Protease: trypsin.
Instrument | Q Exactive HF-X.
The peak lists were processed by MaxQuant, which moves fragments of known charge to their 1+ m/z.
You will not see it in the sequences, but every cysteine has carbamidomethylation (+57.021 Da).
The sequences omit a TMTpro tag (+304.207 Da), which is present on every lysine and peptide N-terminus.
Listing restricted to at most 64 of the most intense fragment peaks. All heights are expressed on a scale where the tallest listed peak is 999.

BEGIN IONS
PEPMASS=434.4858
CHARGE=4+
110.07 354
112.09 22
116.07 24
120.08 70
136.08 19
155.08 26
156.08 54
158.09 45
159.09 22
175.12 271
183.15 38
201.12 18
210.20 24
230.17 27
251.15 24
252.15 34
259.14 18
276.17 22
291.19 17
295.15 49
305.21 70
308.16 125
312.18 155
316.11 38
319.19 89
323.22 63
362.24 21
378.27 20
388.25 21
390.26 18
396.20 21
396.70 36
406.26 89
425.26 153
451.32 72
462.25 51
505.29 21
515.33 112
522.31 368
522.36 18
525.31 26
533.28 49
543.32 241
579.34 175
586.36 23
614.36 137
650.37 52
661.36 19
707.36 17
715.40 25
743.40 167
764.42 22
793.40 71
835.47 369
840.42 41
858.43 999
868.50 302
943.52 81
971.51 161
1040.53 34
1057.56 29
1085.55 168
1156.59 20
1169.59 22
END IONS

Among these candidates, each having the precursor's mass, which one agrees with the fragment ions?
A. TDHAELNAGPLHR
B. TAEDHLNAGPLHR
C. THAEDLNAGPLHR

THAEDLNAGPLHR (C). Counting the matched b and y ions gives 12 for A, 12 for B and 15 for C.

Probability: 99%
Fragment assignments:
| m/z | ion |
|---|---|
| 175.12 | y1 |
| 312.18 | y2 |
| 425.26 | y3 |
| 522.31 | y4 |
| 579.34 | y5 |
| 650.37 | y6 |
| 764.42 | y7 |
| 406.26 | b1 |
| 543.32 | b2 |
| 614.36 | b3 |
| 743.40 | b4 |
| 858.43 | b5 |
| 971.51 | b6 |
| 1085.55 | b7 |
| 1156.59 | b8 |
| 158.09 | y1-17 |
| 295.15 | y2-17 |
| 505.29 | y4-17 |
| 525.31 | b2-18 |
| 840.42 | b5-18 |
| 378.27 | a1 |
| 515.33 | a2 |
| 586.36 | a3 |
| 715.40 | a4 |
| 943.52 | a6 |
| 1057.56 | a7 |
| 155.08 | GP internal |
| 251.15 | LH internal |
| 316.11 | AED internal |
| 110.07 | imm. H |
| 112.09 | imm. R-17 |
| 305.21 | whole tag |